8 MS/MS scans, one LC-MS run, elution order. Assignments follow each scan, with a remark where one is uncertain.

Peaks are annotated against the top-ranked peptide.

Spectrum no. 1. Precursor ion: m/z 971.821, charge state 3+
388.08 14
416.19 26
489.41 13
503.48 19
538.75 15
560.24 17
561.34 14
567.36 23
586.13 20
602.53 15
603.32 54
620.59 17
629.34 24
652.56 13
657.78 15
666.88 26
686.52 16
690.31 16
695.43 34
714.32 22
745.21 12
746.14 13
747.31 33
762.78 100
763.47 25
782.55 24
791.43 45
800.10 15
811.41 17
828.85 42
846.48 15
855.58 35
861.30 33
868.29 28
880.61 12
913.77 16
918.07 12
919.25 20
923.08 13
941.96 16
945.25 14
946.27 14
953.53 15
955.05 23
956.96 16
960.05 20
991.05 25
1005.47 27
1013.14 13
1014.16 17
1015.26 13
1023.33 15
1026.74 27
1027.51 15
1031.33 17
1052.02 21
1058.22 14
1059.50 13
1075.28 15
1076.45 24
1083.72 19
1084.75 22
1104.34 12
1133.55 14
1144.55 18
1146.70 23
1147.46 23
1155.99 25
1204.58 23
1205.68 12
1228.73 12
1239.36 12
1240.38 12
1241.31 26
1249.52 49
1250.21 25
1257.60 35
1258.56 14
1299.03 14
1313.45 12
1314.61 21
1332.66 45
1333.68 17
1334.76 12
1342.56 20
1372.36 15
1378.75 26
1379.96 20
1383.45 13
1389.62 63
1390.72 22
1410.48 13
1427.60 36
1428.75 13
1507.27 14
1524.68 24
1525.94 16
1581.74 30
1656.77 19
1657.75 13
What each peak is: b2 (416.19), b9++ (538.75), b10++ (567.36), y4 (603.32), y11++ (629.34), b12++ (666.88), y5 (690.31), b13++ (695.43), y13++ (714.32), y6 (747.31), y14++ (762.78), y15++ (791.43), b6 (811.41), b16++ (828.85), y16++ (855.58), y7 (861.30), b7 (868.29), b18++ (941.96), y19++ (955.05), b8 (1005.47), y21++ (1052.02), b9 (1076.45), b10 (1133.55), y10 (1144.55), b11 (1204.58), b11 isotope (1205.68), y25++ (1249.52), y11 (1257.60), y11 isotope (1258.56), b12 (1332.66), b12 isotope (1333.68), b13 (1389.62), b13 isotope (1390.72), y13 (1427.60), y13 isotope (1428.75), y14 (1524.68), y15 (1581.74), b16 (1656.77), b16 isotope (1657.75)
Assignment: [TMT6plex]-GEP[Oxidation]GPQGHAGAQGPP[Oxidation]GP[Oxidation]P[Oxidation]GINGSP[Oxidation]GGK[TMT6plex] (medium)

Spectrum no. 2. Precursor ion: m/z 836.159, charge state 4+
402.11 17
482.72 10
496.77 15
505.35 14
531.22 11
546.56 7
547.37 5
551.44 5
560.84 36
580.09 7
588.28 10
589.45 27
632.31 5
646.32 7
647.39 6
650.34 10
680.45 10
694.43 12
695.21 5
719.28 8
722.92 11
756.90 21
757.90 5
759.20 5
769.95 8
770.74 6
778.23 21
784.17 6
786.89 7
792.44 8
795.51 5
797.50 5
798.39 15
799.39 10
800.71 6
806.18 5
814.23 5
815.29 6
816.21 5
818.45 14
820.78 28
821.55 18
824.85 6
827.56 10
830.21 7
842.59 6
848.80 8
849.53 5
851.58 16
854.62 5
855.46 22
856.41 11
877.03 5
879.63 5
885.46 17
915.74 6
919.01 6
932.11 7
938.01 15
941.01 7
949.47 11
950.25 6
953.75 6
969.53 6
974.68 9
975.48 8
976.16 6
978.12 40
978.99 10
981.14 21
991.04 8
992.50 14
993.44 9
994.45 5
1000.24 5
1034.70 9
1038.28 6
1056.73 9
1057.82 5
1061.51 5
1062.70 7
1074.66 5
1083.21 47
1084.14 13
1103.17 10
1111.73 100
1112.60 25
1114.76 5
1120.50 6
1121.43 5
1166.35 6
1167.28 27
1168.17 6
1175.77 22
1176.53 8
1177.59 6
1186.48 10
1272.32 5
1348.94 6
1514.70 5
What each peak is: b2 (402.11), b8++ (496.77), b3 (531.22), b9++ (560.84), b4 (588.28), b10++ (589.45), y6 (646.32), b12++ (694.43), b13++ (722.92), y15++ (756.90), y16++ (792.44), b6 (798.39), b6 isotope (799.39), y17++ (820.78), y26+++ (848.80), b15++ (851.58), b7 (855.46), b7 isotope (856.41), y18++ (885.46), y29+++ (938.01), y19++ (949.47), y20++ (978.12), y30+++ (981.14), b8 (992.50), b8 isotope (993.44), y21++ (1034.70), b31+++ (1056.73), y22++ (1083.21), y23++ (1111.73), b9 (1120.50), b9 isotope (1121.43), y24++ (1175.77), y12 (1186.48)
Assignment: [TMT6plex]-GDEGPIGHQGPIGQEGAP[Oxidation]GRP[Oxidation]GSP[Oxidation]GLP[Oxidation]GMP[Oxidation]GR (low); or [TMT6plex]-GDEGPIGHQGPIGQEGAP[Oxidation]GRP[Oxidation]GSP[Oxidation]GLP[Oxidation]GM[Oxidation]PGR (very low); or [TMT6plex]-GDEGPIGHQGPIGQEGAP[Oxidation]GRP[Oxidation]GSP[Oxidation]GLPGM[Oxidation]P[Oxidation]GR (very low)
These differ only in where the modification sits.

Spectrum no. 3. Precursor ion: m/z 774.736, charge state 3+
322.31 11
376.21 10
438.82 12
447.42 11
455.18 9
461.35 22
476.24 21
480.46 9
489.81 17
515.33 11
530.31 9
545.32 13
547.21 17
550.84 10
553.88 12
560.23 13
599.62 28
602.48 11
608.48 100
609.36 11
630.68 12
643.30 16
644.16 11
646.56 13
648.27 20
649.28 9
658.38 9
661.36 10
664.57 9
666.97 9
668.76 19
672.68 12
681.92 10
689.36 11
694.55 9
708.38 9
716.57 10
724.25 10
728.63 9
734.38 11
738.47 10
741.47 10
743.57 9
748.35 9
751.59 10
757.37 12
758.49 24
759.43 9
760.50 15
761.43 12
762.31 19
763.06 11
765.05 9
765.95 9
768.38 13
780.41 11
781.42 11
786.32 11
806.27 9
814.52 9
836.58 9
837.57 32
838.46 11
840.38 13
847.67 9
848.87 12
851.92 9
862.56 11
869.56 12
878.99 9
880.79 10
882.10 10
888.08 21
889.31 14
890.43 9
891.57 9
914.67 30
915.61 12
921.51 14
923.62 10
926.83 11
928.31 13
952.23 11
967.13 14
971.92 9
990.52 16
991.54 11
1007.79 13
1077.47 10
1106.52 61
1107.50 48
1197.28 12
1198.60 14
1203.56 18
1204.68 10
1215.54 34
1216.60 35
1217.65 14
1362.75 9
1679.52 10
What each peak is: y4 (476.24), b3 (515.33), y5 (547.21), y11++ (560.23), y12++ (608.48), b10++ (630.68), y6 (648.27), y6 isotope (649.28), p-H2O+++ (768.38), b14++ (837.57), b15++ (888.08), b16-H2O++ (914.67), b6 (921.51), b16++ (923.62), b17++ (967.13), y9 (990.52), y9 isotope (991.54), b8 (1106.52), b8 isotope (1107.50), y12-NH3 (1198.60), b9 (1203.56), b9 isotope (1204.68), y12 (1215.54)
Assignment: [TMT6plex]-TLAENYGQPGATQITASVDR via the M+1 peak (high)

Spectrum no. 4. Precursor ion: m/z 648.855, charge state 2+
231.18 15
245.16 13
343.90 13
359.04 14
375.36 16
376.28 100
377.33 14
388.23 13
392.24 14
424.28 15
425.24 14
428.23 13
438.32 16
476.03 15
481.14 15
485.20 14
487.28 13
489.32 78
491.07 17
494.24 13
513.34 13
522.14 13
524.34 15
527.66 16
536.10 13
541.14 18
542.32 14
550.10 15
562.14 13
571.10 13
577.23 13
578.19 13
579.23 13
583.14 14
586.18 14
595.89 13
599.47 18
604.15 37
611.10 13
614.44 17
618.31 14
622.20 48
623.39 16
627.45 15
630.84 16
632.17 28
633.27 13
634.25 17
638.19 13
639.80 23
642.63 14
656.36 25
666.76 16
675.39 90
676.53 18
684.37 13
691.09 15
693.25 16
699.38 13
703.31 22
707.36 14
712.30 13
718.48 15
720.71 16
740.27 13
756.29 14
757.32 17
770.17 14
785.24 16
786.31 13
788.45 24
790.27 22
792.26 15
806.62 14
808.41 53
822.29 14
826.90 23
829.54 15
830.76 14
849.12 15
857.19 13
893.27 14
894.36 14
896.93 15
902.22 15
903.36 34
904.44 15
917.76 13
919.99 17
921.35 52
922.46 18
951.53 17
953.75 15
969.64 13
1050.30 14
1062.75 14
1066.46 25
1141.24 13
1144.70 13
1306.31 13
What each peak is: b2 (231.18), y1 (376.28), y1 isotope (377.33), y2 (489.32), b5-H2O (604.15), b5 (622.20), b5 isotope (623.39), p-H2O++ (639.80), y3 (675.39), y3 isotope (676.53), y4 (788.45), b6-H2O (790.27), b6 (808.41), b7-H2O (903.36), b7-H2O isotope (904.44), b7 (921.35), b7 isotope (922.46), y5 (951.53)
Assignment: TEDYLWLK[TMT6plex] (high)

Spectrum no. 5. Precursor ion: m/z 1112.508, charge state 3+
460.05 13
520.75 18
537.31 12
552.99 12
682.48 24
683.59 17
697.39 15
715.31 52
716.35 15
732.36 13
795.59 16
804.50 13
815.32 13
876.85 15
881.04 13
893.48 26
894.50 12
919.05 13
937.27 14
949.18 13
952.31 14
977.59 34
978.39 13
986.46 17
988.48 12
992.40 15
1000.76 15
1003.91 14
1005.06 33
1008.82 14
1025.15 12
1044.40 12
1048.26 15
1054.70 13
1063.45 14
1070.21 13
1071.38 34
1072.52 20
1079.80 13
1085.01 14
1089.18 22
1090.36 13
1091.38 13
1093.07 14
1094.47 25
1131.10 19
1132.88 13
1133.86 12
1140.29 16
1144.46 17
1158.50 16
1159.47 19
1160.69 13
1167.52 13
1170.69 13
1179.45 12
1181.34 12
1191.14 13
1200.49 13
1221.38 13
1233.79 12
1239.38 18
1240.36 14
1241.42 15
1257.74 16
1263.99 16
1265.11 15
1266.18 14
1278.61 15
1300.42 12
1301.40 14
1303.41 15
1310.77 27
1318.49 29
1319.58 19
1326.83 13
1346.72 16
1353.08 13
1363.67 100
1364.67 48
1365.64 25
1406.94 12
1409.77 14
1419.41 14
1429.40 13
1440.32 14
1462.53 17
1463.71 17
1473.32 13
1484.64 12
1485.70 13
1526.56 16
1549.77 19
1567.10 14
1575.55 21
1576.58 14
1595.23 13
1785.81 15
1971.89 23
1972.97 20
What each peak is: b2 (460.05), y12++ (682.48), b5-H2O (697.39), b5 (715.31), b5 isotope (716.35), y7 (804.50), b14++ (893.48), b16-H2O++ (977.59), b16++ (986.46), y18++ (1008.82), b8 (1071.38), b8 isotope (1072.52), y19++ (1089.18), y20++ (1132.88), b9 (1158.50), y10 (1179.45), b10-H2O (1300.42), y23++ (1310.77), b10 (1318.49), b10 isotope (1319.58), y12 (1363.67), y12 isotope (1364.67), y13 (1462.53), y13 isotope (1463.71), y14 (1549.77), b12 (1575.55), b12 isotope (1576.58), b14 (1785.81), b16 (1971.89), b16 isotope (1972.97)
Assignment: [TMT6plex]-DDPSAPC[Carbamidomethyl]VSC[Carbamidomethyl]PC[Carbamidomethyl]PLSVPSNNFAEGC[Carbamidomethyl]VLR via the M+1 peak (very low)

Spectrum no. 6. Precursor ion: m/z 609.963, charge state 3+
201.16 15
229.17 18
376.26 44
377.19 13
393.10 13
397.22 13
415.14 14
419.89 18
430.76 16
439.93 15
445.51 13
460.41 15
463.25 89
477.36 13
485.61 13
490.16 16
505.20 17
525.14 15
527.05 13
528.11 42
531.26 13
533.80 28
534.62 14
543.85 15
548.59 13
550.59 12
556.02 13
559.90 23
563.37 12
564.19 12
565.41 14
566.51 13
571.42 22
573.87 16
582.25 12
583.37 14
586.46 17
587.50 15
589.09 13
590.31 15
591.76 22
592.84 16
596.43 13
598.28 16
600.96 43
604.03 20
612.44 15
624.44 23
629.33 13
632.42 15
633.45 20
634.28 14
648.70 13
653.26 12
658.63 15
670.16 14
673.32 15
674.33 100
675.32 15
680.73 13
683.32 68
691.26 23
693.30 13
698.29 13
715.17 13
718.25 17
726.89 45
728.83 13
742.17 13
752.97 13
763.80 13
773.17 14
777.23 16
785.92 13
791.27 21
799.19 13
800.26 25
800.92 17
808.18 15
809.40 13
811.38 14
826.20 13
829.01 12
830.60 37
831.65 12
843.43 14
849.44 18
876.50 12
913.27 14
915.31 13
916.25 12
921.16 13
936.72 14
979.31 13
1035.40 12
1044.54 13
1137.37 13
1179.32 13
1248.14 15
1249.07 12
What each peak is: a2 (201.16), b2 (229.17), y1 (376.26), y1 isotope (377.19), y2 (463.25), y9++ (556.02), b11++ (590.31), y10++ (629.33), b13-H2O++ (674.33), b13++ (683.32), b6 (718.25), b14++ (726.89), b7 (849.44)
Assignment: DIPNMFMDSAGSVSK[TMT6plex] (high)

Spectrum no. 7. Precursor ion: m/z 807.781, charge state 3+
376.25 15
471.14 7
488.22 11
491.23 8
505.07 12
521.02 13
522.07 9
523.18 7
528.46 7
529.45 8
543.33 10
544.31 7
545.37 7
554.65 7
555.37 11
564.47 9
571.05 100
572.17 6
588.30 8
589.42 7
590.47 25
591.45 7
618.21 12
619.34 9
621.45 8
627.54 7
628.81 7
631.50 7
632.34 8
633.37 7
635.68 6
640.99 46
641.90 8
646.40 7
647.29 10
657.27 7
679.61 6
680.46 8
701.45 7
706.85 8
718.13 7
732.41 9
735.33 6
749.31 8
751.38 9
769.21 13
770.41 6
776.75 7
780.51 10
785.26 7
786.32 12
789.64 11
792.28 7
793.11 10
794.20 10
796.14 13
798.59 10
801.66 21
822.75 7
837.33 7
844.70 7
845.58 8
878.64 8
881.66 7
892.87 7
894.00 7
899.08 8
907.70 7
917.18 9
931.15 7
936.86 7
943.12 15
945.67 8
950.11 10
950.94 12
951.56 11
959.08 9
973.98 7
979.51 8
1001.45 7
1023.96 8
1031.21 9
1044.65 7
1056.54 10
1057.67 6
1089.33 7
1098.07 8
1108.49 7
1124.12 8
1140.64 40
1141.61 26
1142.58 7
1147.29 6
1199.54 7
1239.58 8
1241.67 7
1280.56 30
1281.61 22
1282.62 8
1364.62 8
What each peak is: y1 (376.25), b2 or y2-NH3 (488.22), y2 (505.07), y8++ (571.05), b9++ (590.47), y3 (618.21), y9++ (621.45), b10++ (640.99), b5-H2O (751.38), b5 (769.21), b5 isotope (770.41), b13-H2O++ (793.11), b7 (979.51), b8 (1108.49), y8 (1140.64), y8 isotope (1141.61), y9 (1241.67), b10 (1280.56), b10 isotope (1281.61)
Assignment: [TMT6plex]-EEPPSPIEATPPQSLLEK[TMT6plex] via the M+1 peak (high)

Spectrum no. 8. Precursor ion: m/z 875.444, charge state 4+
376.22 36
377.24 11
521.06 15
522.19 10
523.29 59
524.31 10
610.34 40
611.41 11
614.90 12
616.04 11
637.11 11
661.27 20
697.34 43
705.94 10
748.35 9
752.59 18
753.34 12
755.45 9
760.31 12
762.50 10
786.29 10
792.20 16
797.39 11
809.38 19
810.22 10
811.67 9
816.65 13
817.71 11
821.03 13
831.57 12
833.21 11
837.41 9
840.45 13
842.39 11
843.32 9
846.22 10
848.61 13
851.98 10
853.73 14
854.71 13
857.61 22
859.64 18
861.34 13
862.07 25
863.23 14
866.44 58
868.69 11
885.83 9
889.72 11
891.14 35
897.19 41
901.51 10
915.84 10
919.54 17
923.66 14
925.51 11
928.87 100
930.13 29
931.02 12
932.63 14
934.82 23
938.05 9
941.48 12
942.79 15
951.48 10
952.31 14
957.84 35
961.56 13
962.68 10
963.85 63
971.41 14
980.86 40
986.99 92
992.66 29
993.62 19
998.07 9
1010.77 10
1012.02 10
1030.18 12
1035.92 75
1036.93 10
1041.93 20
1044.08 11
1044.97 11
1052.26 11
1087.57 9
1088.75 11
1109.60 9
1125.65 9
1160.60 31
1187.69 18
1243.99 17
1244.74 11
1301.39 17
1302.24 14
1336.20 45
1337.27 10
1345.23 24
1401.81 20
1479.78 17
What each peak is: y1 (376.22), y1 isotope (377.24), y2 (523.29), y2 isotope (524.31), y3 (610.34), y3 isotope (611.41), y4 (697.34), y12++ (821.03), a8 (842.39), b24+++ (897.19), b17++ (930.13), y14++ (941.48), b26+++ (963.85), a9 (971.41), y15++ (998.07), b19++ (1044.97), b20++ (1109.60), y8 (1125.65), b21++ (1187.69), b22++ (1243.99), b24-H2O++ (1336.20), b24++ (1345.23), b25++ (1401.81)
Assignment: VGVVQYSHEGTFEAIQLDDERIDSLSSFK[TMT6plex] (high)

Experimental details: Species of origin: Homo sapiens. The study engineers an Fc-based transport vehicle binding CD98hc (SLC3A2) to carry antibodies across the blood-brain barrier, and characterises its kinetics and biodistribution in knock-in mice and cynomolgus monkeys. These runs are TMT-multiplexed proteomics of isolated brain vessels (capillaries), likely used to profile membrane transporter targets such as CD98hc at the blood-brain barrier. The runs are two TMT sets, each split into 8 high-pH fractions. Protein digestion was performed with trypsin. Mass spectrometer Orbitrap Fusion, fragmentation CID. Fragment tolerance: 0.5 m/z.